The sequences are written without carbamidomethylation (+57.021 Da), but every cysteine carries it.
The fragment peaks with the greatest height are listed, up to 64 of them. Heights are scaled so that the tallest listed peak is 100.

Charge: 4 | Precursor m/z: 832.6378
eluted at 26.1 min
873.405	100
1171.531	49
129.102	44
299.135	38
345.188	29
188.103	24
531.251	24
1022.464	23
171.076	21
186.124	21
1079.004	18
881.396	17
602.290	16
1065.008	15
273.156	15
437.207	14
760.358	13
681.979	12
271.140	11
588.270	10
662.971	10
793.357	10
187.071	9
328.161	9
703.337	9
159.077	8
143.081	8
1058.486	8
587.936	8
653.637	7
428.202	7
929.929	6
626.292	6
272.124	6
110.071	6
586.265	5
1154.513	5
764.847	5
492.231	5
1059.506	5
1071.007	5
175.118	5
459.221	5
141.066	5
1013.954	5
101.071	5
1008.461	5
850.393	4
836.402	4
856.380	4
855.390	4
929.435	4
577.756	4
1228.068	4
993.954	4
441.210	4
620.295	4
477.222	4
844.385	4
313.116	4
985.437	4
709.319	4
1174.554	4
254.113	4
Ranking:
1. GESGKP[+15.9949]GASGHNGERGPP[+15.9949]GPQGLP[+15.9949]GQP[+15.9949]GTAGEP[+15.9949]GR [0.35]
2. other [0.65]
Neutral mass: 3326.522 Da
Annotation: 101.071 is Q immonium, 110.071 is H immonium, 143.081 is P[+15.9949]G-CO internal, 159.077 is a_2, 171.076 is P[+15.9949]G internal, 175.118 is y_1, 186.124 is GK internal, 187.071 is b_2, 254.113 is P[+15.9949]GT-H2O internal, 272.124 is P[+15.9949]GT internal, 273.156 is SGK internal, 299.135 is P[+15.9949]GQ internal, 313.116 is b_4-H2O, 328.161 is y_3-NH3, 345.188 is y_3, 428.202 is y_9-H2O^2, 437.207 is y_9^2, 441.210 is b_5-H2O, 459.221 is b_5, 492.231 is y_10-H2O^2, 531.251 is y_5, 577.756 is y_12-NH3^2, 586.265 is y_12^2, 587.936 is b_19^3, 588.270 is b_19^3 M+1, 602.290 is y_6, 662.971 is b_21^3, 681.979 is b_22^3, 703.337 is y_7, 760.358 is y_8, 844.385 is b_10, 855.390 is y_9-H2O, 856.380 is y_9-NH3, 873.405 is y_9, 881.396 is b_19^2, 929.929 is b_20^2, 985.437 is b_21-NH3^2, 993.954 is b_21^2, 1013.954 is b_22-NH3^2, 1022.464 is b_22^2, 1058.486 is y_11, 1079.004 is b_23^2, 1154.513 is y_12-NH3, 1171.531 is y_12, 1228.068 is b_26^2

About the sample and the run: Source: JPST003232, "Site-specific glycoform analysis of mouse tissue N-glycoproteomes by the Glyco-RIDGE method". Sample organism: Mus musculus. Sample conditions: material: stomach. The proteins underwent trypsin digestion. For these measurements the instrument was LTQ Orbitrap Velos.